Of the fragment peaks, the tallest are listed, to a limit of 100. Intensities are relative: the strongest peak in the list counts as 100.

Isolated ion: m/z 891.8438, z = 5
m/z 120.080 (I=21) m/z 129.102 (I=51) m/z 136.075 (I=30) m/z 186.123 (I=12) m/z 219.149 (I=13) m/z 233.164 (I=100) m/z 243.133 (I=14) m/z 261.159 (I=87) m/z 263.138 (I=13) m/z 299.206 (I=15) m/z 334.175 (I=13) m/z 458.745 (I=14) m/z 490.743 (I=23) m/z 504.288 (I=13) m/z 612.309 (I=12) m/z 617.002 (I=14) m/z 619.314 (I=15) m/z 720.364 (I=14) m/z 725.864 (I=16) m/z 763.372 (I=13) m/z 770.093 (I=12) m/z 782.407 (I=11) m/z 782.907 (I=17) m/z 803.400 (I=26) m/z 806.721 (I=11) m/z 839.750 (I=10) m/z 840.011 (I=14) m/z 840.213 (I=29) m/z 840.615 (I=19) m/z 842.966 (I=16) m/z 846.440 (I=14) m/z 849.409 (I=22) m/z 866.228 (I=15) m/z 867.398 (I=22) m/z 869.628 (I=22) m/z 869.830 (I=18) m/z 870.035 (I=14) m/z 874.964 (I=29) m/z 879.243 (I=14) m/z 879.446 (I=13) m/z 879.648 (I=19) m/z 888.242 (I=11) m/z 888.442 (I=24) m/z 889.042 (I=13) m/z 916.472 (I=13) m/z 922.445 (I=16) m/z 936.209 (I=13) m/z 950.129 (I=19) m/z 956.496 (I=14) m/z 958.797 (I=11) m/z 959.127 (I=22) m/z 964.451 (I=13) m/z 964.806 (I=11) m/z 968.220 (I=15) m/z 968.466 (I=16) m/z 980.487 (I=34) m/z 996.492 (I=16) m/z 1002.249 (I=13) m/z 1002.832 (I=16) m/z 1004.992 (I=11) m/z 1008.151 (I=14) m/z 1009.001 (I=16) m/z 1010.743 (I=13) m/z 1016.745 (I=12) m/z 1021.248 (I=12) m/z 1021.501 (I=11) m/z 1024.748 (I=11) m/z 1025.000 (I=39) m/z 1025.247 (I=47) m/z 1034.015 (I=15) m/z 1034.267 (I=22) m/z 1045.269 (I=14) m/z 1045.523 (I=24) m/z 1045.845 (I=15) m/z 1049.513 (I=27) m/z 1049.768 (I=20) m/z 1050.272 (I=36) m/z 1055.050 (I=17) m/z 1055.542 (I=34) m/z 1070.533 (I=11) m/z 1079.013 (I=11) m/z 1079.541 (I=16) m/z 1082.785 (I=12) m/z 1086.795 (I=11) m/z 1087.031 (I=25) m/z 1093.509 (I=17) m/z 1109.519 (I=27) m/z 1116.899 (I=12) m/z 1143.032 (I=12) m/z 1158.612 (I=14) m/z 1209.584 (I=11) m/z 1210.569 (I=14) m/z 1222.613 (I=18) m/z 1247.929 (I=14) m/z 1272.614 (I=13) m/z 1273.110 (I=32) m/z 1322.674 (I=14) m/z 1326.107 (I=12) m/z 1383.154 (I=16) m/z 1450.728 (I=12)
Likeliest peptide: IFVGGIKEDTEEHHLRDYFEQYGKIEVIEIM[Oxidation]TDRGSGK
Certainty: 90%
Elemental formula: C197H304N52O64S | Calculated mass: 4454.1853 Da | Measured neutral mass: 4454.183 Da | Residues the ladder does not order: I1-F2, V3-Y18, F19-Q21, R34-K38
Assignments:
imm(F)	120.08
y(1)-18	129.10
imm(Y)	136.08
y(2)-18	186.12
a(2)	233.16
b(2)	261.16
int GIK	299.21
y(9)-64(2+)	458.75
y(9)(2+)	490.74
y(5)	504.29
y(6)	619.31
y(7)	720.36
y(13)(2+)	725.86
y(14)(2+)	782.41
y(14)(2+) M+1	782.91
y(8)-64	803.40
y(16)-64(2+)	842.97
y(15)(2+)	846.44
y(8)	867.40
y(16)(2+)	874.96
prec-18(5+)	888.24
prec-17(5+)	888.44
y(17)(2+)	956.50
b(24)(3+)	964.81
y(9)	980.49
b(26)(3+)	1045.52
b(18)(2+)	1070.53
y(10)	1109.52
y(11)-64	1158.61
y(11)	1222.61
b(21)(2+)	1272.61
b(21)(2+) M+1	1273.11
y(13)	1450.73

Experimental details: The sample is from Homo sapiens. Proteolysis was carried out with trypsin. MS/MS fragmentation: HCD.